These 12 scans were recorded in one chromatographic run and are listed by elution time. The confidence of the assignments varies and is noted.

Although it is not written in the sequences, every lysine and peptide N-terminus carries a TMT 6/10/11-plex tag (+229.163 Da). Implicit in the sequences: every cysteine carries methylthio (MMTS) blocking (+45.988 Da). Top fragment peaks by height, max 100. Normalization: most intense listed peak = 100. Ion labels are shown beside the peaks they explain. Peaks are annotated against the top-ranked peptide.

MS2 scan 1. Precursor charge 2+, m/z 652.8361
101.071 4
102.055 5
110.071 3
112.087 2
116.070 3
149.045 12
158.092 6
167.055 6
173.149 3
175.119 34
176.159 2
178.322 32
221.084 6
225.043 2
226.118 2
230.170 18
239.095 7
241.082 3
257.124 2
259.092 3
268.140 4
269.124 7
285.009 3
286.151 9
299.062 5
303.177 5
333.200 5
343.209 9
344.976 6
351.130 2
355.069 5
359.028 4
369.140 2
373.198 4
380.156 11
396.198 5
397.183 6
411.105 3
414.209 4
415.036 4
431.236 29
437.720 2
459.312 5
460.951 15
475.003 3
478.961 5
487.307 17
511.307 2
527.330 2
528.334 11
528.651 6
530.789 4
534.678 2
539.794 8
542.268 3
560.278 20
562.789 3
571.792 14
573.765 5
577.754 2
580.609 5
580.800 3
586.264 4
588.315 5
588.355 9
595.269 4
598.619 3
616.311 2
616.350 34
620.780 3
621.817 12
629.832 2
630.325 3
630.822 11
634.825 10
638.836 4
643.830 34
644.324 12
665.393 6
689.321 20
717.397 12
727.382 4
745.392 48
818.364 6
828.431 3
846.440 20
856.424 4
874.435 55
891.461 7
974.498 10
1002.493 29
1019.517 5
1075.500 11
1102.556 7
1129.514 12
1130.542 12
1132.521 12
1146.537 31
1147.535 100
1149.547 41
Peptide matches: no peptide assigned
Precursor neutral mass: 1303.658 Da

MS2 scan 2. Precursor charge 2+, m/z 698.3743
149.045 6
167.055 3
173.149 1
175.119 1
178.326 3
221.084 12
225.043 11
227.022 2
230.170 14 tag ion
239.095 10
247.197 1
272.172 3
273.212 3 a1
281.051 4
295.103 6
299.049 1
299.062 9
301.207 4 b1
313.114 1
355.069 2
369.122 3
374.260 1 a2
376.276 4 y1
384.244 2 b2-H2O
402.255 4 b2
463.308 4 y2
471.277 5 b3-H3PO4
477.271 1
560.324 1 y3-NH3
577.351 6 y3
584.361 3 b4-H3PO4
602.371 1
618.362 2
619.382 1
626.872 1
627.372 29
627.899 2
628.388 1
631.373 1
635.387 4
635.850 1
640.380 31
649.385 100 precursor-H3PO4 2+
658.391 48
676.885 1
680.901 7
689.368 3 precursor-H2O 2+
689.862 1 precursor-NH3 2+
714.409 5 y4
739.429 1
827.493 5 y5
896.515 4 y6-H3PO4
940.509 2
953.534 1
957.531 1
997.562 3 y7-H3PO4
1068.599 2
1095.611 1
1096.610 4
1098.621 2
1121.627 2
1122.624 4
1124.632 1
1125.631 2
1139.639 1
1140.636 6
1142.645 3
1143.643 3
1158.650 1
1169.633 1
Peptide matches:
#1 ATS(ph)LHNSK (confidence 98%)
PTMs: phosphorylation on S3 | Monoisotopic mass: 1394.7325 Da | Cleavages seen: 7 of 7 | Precursor neutral mass: 1394.734 Da

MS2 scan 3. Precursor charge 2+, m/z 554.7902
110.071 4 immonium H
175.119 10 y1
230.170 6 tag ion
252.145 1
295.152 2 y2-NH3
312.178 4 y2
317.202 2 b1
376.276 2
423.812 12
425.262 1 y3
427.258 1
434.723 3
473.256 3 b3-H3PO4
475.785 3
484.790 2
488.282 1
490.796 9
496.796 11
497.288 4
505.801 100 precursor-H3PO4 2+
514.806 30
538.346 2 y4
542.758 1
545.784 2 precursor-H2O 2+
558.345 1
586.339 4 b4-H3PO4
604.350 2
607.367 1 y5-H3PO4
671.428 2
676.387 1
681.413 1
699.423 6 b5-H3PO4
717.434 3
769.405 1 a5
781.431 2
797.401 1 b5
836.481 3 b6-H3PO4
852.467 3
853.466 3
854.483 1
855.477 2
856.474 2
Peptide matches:
#1 SSS(ph)LIHR (confidence 75%)
#2 SS(ph)SLIHR (confidence 15%)
Positional isomers that this scan does not fully resolve.
Precursor neutral mass: 1107.566 Da

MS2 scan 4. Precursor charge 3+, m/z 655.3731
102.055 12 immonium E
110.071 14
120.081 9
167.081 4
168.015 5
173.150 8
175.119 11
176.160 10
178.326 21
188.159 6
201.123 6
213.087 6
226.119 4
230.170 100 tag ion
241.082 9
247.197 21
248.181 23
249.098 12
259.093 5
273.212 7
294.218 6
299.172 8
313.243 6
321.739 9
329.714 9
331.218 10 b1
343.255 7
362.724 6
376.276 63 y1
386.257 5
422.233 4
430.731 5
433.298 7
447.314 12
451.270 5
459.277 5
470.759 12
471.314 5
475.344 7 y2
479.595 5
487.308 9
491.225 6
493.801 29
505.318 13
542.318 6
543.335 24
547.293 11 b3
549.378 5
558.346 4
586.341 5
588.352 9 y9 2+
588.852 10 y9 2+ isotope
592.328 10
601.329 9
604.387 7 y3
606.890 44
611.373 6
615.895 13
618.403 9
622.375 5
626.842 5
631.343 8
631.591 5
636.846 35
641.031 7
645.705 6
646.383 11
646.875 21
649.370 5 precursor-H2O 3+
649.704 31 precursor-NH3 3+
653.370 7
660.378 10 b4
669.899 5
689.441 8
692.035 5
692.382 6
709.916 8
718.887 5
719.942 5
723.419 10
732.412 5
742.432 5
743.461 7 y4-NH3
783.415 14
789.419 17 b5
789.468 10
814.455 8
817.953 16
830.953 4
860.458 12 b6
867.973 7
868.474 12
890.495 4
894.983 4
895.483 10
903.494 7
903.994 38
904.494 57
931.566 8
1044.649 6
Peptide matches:
#1 TSELEAASSVREVK (confidence 95%)
PTMs: only the fixed ones | Monoisotopic mass: 1963.0992 Da | Cleavages seen: 8 of 13 | Precursor neutral mass: 1963.097 Da

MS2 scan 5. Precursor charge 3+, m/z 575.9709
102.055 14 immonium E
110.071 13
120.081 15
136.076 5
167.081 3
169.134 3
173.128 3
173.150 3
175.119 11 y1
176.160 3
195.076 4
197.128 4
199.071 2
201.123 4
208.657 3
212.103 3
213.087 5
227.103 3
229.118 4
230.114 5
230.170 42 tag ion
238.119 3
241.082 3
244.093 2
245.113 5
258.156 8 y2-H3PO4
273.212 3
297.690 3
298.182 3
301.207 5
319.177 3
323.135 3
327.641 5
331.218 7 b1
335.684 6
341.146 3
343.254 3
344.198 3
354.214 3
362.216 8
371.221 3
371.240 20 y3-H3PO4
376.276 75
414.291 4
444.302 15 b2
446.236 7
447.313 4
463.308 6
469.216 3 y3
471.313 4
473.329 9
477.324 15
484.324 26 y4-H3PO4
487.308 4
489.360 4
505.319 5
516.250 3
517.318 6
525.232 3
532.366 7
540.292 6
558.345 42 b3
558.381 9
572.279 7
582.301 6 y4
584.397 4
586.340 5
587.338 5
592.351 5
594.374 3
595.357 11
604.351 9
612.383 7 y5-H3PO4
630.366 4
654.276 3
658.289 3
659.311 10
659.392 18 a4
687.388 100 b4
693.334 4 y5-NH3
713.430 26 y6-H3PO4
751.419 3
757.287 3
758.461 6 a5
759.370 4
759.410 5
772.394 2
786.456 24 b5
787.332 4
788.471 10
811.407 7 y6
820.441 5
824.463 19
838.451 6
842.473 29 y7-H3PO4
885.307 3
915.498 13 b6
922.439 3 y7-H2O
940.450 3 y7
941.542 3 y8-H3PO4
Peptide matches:
#1 TINEVETQILT(ph)R (confidence 99%)
PTMs: phosphorylation on T11 | Monoisotopic mass: 1724.8913 Da | Cleavages seen: 9 of 11 | Precursor neutral mass: 1724.891 Da

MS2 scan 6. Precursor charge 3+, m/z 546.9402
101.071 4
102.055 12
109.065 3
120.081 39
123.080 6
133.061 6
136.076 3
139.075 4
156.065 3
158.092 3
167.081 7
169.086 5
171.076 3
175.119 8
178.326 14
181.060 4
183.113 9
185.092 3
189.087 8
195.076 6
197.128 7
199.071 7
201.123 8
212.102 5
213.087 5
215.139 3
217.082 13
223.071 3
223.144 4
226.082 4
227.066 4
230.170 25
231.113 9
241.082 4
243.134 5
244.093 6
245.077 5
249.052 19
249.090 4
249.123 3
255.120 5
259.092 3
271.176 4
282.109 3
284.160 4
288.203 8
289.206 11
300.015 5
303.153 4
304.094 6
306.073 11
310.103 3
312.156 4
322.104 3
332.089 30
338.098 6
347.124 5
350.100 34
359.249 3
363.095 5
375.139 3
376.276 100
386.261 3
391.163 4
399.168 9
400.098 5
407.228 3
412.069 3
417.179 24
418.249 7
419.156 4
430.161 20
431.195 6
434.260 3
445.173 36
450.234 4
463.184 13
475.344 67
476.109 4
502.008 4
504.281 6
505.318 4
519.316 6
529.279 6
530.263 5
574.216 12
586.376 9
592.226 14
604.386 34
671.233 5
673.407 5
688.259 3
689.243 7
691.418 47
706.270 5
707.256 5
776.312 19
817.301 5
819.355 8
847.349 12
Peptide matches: no reliable match
Precursor neutral mass: 1637.799 Da

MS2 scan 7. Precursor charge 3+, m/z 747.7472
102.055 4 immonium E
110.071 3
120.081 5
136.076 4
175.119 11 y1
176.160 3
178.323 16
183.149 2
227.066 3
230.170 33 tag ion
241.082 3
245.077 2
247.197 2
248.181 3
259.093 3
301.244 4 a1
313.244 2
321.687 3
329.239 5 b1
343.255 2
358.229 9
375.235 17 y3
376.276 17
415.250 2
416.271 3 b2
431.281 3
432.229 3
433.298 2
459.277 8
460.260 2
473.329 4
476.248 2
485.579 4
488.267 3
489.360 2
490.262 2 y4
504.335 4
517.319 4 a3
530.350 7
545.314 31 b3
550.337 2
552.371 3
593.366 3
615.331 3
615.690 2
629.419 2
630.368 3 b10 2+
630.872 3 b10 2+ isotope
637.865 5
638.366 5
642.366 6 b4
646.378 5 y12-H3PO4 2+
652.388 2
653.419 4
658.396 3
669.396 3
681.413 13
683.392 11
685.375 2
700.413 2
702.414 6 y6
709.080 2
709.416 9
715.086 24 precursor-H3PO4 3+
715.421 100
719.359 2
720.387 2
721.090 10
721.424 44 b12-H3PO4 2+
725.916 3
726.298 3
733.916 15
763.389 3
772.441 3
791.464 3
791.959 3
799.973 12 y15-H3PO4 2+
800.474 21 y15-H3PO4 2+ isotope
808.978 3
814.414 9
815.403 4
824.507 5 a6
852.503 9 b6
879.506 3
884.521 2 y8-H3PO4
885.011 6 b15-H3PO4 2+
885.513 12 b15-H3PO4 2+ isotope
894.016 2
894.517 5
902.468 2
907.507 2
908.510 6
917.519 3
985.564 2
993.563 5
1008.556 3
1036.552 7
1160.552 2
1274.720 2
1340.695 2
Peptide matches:
#1 VSEPPLPPGRVT(ph)LVDVTR (confidence 99%)
PTMs: phosphorylation on T12 | Monoisotopic mass: 2240.2133 Da | Cleavages seen: 10 of 17 | Precursor neutral mass: 2240.220 Da

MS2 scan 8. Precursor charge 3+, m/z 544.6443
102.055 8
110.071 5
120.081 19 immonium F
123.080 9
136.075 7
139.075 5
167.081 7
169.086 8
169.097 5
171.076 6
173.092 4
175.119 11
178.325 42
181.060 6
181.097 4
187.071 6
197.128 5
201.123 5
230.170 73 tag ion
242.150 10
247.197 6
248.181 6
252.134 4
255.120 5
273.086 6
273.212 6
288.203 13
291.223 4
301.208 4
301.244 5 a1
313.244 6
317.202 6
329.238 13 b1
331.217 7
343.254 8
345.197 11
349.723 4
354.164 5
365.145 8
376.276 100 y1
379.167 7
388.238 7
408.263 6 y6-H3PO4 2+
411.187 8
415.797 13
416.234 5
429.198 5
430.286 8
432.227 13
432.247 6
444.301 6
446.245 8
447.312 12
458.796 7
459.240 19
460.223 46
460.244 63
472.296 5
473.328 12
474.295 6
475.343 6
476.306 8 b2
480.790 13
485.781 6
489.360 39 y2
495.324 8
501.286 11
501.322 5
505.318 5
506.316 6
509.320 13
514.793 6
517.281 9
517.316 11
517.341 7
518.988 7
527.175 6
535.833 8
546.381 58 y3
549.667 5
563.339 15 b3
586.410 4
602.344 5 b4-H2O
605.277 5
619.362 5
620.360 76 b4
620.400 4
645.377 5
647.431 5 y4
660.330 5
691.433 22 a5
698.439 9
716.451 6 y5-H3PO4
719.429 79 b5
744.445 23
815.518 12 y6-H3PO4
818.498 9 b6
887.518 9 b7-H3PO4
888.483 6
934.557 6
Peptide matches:
#1 VFSGVVS(ph)TGLK (confidence 98%)
PTMs: phosphorylation on S7 | Monoisotopic mass: 1630.9101 Da | Cleavages seen: 10 of 10 | Precursor neutral mass: 1630.911 Da

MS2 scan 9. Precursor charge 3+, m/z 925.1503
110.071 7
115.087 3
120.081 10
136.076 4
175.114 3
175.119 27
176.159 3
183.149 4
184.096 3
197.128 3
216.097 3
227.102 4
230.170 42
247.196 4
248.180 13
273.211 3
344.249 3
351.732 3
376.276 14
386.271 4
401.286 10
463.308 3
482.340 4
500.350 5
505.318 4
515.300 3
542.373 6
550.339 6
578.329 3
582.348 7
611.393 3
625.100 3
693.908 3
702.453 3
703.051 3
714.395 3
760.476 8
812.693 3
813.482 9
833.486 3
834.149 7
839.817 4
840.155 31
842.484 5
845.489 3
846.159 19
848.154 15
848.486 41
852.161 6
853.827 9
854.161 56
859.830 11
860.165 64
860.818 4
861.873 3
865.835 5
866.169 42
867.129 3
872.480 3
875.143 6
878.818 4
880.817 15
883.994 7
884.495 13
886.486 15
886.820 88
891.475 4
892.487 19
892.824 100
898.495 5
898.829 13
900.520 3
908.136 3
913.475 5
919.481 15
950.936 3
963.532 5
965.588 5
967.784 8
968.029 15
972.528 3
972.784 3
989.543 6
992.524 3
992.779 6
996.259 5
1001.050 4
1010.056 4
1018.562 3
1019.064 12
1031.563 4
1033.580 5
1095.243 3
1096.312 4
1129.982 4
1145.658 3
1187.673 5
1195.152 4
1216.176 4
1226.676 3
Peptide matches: no confident match
Precursor neutral mass: 2772.429 Da

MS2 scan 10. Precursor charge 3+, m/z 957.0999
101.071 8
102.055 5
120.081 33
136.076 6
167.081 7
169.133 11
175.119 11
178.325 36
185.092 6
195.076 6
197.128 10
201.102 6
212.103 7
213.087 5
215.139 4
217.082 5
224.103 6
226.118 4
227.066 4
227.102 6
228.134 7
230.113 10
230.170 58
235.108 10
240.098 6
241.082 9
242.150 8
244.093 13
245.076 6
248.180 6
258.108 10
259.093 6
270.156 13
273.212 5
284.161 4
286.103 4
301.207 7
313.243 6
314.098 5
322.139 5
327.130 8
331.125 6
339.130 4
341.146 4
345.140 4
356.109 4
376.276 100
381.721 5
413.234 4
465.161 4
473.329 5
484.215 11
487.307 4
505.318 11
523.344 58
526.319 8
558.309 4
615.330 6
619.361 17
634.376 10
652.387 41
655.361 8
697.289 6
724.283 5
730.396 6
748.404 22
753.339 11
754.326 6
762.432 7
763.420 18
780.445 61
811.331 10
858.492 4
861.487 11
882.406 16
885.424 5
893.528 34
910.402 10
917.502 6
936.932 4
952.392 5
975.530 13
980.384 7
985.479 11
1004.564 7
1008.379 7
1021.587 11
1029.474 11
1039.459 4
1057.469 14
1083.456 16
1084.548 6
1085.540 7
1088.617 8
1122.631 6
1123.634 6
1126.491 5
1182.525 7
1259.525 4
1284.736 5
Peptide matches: no peptide assigned
Precursor neutral mass: 2868.278 Da

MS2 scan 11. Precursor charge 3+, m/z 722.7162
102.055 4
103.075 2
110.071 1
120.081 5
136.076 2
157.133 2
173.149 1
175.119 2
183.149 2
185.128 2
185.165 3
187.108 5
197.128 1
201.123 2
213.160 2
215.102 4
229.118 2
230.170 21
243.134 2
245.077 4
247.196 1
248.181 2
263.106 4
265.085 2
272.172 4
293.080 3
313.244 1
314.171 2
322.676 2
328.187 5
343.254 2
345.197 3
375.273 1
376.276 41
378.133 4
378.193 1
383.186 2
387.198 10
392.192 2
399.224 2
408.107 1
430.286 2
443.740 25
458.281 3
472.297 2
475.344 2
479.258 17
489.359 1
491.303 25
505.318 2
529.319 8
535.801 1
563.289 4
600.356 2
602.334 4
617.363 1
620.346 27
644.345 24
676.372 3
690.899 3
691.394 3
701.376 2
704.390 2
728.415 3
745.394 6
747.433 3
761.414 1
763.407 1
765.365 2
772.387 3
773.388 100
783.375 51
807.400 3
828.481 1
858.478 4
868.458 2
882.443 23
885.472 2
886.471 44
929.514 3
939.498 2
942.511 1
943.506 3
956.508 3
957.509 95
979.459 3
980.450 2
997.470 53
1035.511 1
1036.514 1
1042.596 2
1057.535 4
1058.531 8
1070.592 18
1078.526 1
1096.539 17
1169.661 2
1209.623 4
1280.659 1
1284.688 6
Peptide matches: unknown
Precursor neutral mass: 2165.127 Da
Part of the spectrum fits: ACLISM(ox)GYDLGEVEFAR (3+, m/z 722.35): 175.119 = y1 | 563.289 = b3 | 676.372 = b4 | 763.407 = b5 | 807.400 = y7 | 1035.511 = y9

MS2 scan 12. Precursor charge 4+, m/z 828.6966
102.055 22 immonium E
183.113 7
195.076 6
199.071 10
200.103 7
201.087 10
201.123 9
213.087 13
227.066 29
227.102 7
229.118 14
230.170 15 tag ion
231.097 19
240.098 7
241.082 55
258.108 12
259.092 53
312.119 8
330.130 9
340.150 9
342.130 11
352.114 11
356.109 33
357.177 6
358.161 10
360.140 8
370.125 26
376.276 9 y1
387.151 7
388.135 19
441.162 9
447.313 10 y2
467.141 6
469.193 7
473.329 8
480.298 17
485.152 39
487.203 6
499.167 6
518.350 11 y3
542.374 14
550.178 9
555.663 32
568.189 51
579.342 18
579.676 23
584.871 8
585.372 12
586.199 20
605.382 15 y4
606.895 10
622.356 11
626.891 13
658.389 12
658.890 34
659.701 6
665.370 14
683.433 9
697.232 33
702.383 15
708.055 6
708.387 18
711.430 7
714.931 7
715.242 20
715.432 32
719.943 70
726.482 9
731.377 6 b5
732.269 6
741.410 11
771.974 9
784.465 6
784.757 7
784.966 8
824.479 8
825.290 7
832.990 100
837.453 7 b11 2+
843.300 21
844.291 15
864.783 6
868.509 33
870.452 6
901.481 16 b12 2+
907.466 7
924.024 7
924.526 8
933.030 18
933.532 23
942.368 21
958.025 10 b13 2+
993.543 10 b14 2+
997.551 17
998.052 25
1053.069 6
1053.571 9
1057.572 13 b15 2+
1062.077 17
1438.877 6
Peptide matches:
#1 SLEGDLEDLKDQIAQLEAS(ph)LSAAK (confidence 90%)
PTMs: phosphorylation on S19 | Monoisotopic mass: 3310.7518 Da | Cleavages seen: 10 of 23 | Precursor neutral mass: 3310.757 Da

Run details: The sample was taken from Mus musculus. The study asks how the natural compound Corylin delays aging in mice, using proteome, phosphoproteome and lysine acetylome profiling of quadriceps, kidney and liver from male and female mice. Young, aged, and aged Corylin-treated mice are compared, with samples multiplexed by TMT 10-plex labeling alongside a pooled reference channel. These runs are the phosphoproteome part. Sample details: strain: C57BL/6J; material: quadriceps muscle; extract: TiO2 phosphopeptide enrichment (acetyl-lysine flow-through); sex: male; mixed groups: young, aged, aged + Corylin, pooled reference. Digestion of the proteins employed trypsin. Instrument: Orbitrap Fusion Lumos.